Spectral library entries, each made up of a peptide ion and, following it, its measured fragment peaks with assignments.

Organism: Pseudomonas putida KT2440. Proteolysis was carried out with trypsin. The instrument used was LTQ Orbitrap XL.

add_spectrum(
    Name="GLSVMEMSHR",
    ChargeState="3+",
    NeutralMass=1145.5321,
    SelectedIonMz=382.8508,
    productMz=[86.097, 104.053, 110.071, 143.117, 159.112, 171.112, 175.119, 187.107, 203.121, 233.095, 261.089, 395.668, 399.208, 488.724, 530.248, 659.290, 790.329],
    relInt=[601, 196, 13, 1000, 718, 169, 113, 225, 14, 48, 71, 143, 145, 41, 195, 232, 381],
    assignment=["Imm-L/I", "Imm-M", "Imm-H", "a2", "internal SV-CO", "b2", "y1", "internal SV", "", "internal ME-CO", "internal ME", "y6++", "y3", "", "y4", "y5", "y6"]
)
Confidence: 0.99

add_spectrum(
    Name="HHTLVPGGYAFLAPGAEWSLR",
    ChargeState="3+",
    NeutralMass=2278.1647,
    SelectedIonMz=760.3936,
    productMz=[175.119, 458.238, 481.746, 517.264, 588.324, 590.799, 715.405, 742.413, 799.425, 818.419, 819.533, 915.467, 917.450, 986.505, 1033.520, 1099.584, 1180.585],
    relInt=[611, 237, 134, 334, 284, 63, 179, 68, 31, 64, 183, 1000, 59, 264, 227, 29, 103],
    assignment=["y1", "y8++", "b9++", "b10++", "b5", "b11++", "", "", "b8", "y7", "", "y8", "", "y9", "b10", "y10", "b11"]
)
Confidence: 0.99

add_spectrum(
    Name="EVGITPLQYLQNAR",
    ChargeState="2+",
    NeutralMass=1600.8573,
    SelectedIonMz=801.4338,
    productMz=[120.081, 129.102, 130.065, 136.075, 143.118, 170.060, 171.112, 175.118, 201.123, 211.107, 272.160, 286.139, 353.217, 371.229, 482.257, 551.802, 602.328, 764.403, 892.453, 1102.596, 1190.615, 1203.641, 1373.758],
    relInt=[277, 217, 27, 61, 108, 54, 71, 161, 143, 98, 58, 225, 159, 58, 118, 110, 68, 122, 65, 1000, 29, 457, 55],
    assignment=["", "", "", "Imm-Y", "internal GI-CO", "", "internal GI", "y1", "a2", "b2-H2O", "internal GIT", "b3", "", "internal VGIT", "b5-H2O", "y9++", "y10++", "y6", "y7", "y9", "", "y10", "y12"]
)
Confidence: 0.99